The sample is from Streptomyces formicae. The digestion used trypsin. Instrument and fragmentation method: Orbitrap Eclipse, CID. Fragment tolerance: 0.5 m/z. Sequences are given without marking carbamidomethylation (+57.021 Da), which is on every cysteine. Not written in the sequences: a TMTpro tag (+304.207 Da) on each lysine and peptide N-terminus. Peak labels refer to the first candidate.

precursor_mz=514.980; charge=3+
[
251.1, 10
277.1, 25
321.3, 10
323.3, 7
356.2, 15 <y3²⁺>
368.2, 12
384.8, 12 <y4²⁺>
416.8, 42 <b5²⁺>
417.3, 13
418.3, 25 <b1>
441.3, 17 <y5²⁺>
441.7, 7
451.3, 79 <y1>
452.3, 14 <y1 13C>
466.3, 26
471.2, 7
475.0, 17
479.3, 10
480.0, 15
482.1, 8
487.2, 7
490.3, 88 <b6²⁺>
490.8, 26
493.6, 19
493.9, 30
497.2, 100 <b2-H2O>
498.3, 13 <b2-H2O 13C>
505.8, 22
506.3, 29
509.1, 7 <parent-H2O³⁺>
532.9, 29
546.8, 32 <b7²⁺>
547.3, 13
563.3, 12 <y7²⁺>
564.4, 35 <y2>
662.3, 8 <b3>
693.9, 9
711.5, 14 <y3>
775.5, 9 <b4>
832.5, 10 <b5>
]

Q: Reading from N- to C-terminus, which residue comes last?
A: Residue: lysine (K).

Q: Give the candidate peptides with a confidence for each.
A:
#1 IPM[Oxidation]LGM[Oxidation]IK (99%)

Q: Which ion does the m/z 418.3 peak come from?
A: You are looking at b1 at m/z 418.3, which corresponds to the first residue (I), charge 1+.

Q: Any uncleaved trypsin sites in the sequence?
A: Count: 0.